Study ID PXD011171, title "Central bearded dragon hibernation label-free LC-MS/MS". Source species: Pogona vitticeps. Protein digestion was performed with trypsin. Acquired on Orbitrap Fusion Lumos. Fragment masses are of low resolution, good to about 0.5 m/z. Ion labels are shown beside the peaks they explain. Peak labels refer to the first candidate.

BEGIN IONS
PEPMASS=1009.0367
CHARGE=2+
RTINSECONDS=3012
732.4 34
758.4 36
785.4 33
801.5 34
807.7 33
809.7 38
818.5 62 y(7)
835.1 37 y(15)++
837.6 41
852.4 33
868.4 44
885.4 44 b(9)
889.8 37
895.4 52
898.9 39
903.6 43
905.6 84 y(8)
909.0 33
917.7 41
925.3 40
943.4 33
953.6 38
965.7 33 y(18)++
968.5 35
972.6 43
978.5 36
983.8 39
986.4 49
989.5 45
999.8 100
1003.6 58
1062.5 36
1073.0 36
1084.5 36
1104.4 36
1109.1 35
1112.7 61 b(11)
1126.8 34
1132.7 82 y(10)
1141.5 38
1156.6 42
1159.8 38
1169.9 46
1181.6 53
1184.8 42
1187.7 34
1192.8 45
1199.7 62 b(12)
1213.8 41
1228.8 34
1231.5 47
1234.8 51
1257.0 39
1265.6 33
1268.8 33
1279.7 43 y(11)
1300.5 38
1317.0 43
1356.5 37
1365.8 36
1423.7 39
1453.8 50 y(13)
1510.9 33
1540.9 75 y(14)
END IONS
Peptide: SSSSKSSSFKVSPLTFNVK 99%
Modifications: none
Monoisotopic mass: 2016.0528 Da
Intensity explained: 23%
Backbone bonds with an ion: 8 of 18
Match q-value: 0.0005
Neutral mass: 2016.059 Da